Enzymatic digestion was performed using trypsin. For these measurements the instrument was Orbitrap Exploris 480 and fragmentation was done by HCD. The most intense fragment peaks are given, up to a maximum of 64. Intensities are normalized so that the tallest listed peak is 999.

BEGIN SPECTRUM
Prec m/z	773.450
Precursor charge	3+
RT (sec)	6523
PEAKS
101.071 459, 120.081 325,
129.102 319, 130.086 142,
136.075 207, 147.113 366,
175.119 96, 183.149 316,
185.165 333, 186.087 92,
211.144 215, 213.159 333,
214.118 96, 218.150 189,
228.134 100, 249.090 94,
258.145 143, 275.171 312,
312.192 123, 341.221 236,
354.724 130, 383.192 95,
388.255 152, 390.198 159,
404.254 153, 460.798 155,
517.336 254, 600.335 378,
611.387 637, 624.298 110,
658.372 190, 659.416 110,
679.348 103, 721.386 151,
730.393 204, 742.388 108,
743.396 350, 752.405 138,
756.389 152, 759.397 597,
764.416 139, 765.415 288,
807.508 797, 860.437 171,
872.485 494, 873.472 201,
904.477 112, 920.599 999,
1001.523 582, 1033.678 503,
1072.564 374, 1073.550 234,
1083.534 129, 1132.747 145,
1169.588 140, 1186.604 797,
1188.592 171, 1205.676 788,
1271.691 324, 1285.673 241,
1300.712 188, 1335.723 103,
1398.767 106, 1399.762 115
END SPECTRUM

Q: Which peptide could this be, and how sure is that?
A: KAVAAGIPVILVNAEINQEGLAK, probability 98%

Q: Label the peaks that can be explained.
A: 147.11 y1, 218.15 y2, 388.26 y4, 759.40 y7, 872.49 y8, 1001.52 y9, 1072.56 y10, 1186.60 y11, 1285.67 y12, 1398.77 y13, 611.39 b7, 354.72 b8++, 807.51 b9, 404.25 b9++, 920.60 b10, 460.80 b10++, 1033.68 b11, 517.34 b11++, 1132.75 b12, 659.42 b14++, 129.10 y1-H2O, 130.09 y1-NH3, 1169.59 y11-NH3, 183.15 internal IP-CO, 185.17 internal VI-CO, 186.09 internal NA, 211.14 internal IP, 213.16 internal VI, 214.12 internal VN, 228.13 internal IN, 101.07 immonium Q, 1399.76 y13 M+1

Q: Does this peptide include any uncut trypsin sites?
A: 1 missed: after K1.

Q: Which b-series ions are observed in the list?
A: b7, b8, b9, b10, b11, b12 and b14.